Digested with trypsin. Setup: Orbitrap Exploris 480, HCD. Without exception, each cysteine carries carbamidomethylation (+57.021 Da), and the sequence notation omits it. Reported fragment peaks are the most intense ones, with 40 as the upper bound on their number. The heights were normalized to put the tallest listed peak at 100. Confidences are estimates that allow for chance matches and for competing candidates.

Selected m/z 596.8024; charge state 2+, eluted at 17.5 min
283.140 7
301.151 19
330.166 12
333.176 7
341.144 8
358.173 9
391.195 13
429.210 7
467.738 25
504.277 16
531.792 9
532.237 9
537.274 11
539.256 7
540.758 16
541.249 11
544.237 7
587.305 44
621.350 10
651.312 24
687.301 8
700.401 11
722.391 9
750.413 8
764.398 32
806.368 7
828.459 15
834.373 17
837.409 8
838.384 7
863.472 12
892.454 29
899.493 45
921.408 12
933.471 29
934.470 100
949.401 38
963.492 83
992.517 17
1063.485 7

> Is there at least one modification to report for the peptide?
Yes. Reportable: oxidation on M6.

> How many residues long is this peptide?
10 amino acid residues.

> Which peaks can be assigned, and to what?
ion	m/z
y3	391.195
y4	504.277
y5	651.312
y6	764.398
y7	892.454
y8	963.492
b3	301.151
b4	429.210
y6-64	700.401
y7-64	828.459
y8-64	899.493
y9-18^2	537.274
b3-18	283.140
internal LTD	330.166

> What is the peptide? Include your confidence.
* TQAQLM[Oxidation]LTDR	confident, 99%

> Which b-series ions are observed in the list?
b3 and b4.